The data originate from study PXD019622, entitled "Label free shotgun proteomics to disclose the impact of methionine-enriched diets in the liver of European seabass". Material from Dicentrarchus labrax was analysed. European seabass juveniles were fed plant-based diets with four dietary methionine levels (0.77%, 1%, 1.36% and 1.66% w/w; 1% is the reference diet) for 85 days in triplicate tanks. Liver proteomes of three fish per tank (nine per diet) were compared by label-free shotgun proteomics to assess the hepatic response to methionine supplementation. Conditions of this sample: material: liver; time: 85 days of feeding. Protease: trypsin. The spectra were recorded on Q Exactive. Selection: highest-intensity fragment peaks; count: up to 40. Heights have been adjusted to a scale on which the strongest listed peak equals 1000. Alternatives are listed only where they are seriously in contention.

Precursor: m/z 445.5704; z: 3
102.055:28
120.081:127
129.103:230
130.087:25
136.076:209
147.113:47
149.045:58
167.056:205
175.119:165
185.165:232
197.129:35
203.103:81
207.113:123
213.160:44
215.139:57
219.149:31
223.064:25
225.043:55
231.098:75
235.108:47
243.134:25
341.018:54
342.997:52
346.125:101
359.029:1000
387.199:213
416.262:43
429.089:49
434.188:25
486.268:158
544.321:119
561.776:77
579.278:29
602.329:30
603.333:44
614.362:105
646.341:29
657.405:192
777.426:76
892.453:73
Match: VITEDYKVPDR, 0.99
Formula: C59H95N15O20
Theoretical neutral mass: 1333.6878 Da
Precursor mass error: +1.2 ppm
Backbone bonds with an ion: 7 of 10
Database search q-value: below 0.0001
Protein: K Homology domain-containing protein (LOC127365047, A0A8P4KDA3)
Residues: 81-91
Organism: Dicentrarchus labrax
Measured neutral mass: 1333.689 Da
Peak identities: [(175.119, "y1+"), (387.199, "y3+"), (486.268, "y4+"), (614.362, "y5+"), (777.426, "y6+"), (892.453, "y7+"), (561.776, "y9++"), (213.160, "b2+"), (185.165, "a2+"), (346.125, "int. TED"), (102.055, "Imm-E"), (136.076, "Imm-Y")]